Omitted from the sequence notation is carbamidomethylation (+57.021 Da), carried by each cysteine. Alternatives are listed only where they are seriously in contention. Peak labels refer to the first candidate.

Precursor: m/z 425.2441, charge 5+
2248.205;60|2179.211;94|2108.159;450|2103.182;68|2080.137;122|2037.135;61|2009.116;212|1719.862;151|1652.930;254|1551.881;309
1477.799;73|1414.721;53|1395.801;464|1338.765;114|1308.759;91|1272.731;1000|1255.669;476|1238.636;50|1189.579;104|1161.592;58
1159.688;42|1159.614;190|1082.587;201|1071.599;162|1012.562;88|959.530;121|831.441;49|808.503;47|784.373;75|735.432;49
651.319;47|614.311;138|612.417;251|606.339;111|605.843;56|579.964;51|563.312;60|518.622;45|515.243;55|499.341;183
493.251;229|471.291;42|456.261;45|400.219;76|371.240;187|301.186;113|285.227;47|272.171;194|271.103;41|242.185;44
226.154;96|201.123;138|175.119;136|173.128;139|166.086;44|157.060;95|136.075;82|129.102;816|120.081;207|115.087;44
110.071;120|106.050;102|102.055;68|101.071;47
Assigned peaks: 175.119 = y1 +R, 272.171 = y2 +P, 371.240 = y3 +V, 612.417 = y5 +IK, 1308.759 = y12, 1395.801 = y13 +S, 400.219 = b4, 614.311 = b6 +VD, 102.055 = Imm-E
Candidates, best first:
#1 VKGDVDISGPKLEGDIKVPR 90%
Mods: none
Calculated monoisotopic mass: 2121.1794 Da
Explained intensity: 17%
Backbone bonds with an ion: 8 of 19
Source protein: AHNAK nucleoprotein (Ahnak, E9Q616)
Protein positions: 3035-3054
Protein's organism: Mus musculus
Measured neutral mass: 2121.184 Da
Residues the ladder does not order: V1-D4, V5-D6, G9-D15, I16-K17

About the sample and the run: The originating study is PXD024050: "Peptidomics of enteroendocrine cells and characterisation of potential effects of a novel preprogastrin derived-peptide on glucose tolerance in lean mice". Derived from Mus musculus. Protease treatment was omitted before the peptides were measured. Spectrometer: Q Exactive.